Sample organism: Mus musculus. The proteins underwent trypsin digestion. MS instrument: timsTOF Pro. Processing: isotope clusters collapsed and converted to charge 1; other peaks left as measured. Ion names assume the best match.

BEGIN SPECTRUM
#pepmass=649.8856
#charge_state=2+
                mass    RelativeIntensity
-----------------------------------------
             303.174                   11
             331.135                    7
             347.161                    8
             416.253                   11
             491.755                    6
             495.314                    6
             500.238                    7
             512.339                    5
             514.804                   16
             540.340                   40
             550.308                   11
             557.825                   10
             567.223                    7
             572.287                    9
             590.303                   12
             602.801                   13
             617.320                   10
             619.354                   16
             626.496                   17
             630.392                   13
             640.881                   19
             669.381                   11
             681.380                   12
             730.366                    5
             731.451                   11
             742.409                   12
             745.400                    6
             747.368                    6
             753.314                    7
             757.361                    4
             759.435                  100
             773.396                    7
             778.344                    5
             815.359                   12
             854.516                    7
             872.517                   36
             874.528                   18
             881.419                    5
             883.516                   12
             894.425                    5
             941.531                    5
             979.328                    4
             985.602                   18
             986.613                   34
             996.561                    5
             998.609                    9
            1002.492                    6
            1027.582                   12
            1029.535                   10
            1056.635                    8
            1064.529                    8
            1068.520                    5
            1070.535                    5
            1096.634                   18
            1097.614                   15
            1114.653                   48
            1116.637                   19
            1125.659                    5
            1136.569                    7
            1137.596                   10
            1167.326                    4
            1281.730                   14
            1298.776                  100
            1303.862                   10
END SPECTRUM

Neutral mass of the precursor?
Neutral mass: 1297.757 Da; formula: (m/z − 1.00728) × 2.

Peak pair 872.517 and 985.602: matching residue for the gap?
The residue matching the gap of 113.085 is leucine or isoleucine (L/I), residue mass 113.084.

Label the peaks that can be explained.
y2: 303.174
y4: 630.392
y5: 759.435
y6: 872.517
y7: 985.602
y8: 1114.653
y8++: 557.825
b5: 540.340
b6: 669.381
b7: 883.516
y5-NH3: 742.409
y6-H2O: 854.516
y8-H2O: 1096.634
y8-NH3: 1097.614
parent-H2O++: 640.881

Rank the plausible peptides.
{"AIELLEK[hydroxyisobutyryl]LQR": "probable, 90%"}